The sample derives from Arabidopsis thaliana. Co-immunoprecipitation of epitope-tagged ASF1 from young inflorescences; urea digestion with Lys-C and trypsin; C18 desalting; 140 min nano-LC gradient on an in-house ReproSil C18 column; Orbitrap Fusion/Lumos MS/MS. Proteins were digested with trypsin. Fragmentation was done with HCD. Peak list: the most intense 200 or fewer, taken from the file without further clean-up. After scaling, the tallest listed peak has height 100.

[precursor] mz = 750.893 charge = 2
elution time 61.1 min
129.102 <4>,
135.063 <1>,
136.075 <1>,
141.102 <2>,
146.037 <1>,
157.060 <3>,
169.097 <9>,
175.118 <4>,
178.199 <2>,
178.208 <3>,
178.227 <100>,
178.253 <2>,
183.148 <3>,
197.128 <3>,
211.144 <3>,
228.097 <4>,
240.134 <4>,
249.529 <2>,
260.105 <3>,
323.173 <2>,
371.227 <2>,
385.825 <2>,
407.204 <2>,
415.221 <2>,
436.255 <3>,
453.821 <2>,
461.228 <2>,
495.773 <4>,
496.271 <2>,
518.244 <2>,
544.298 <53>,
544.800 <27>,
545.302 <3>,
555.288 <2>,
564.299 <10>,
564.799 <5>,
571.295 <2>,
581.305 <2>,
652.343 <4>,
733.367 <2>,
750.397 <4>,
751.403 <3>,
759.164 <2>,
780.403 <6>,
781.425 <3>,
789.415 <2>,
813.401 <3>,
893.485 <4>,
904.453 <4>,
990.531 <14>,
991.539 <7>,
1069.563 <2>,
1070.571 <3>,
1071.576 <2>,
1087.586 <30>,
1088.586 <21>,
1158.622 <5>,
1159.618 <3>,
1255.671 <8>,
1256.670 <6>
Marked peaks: y1 = 175.118, y5 = 581.305, y6 = 652.343, y7 = 780.403, y8 = 893.485, y9 = 990.531, y9++ = 495.773, y10 = 1087.586, y10++ = 544.298, y11 = 1158.622, y12 = 1255.671, y10-H2O = 1069.563, y10-NH3 = 1070.571, y11-NH3++ = 571.295, b2-H2O = 157.060, b3-H2O = 228.097, AP-CO internal = 141.102, AP internal = 169.097, PL-CO internal = 183.148, PL internal = 211.144, APA internal = 240.134, PPLQ internal = 436.255, y9++ 13C = 496.271, y10++ 13C = 544.800, y10++ 13C2 = 545.302, y9 13C = 991.539, y10-NH3 13C = 1071.576, y10 13C = 1088.586, y11 13C = 1159.618, y12 13C = 1256.670
Peptide call: SSAPAPPLQAGTFTR
How sure: 99%
Not ruled out: nothing close
Modifications: none; Calculated mass: 1499.7732 Da; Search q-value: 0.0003; Observed mass: 1499.771 Da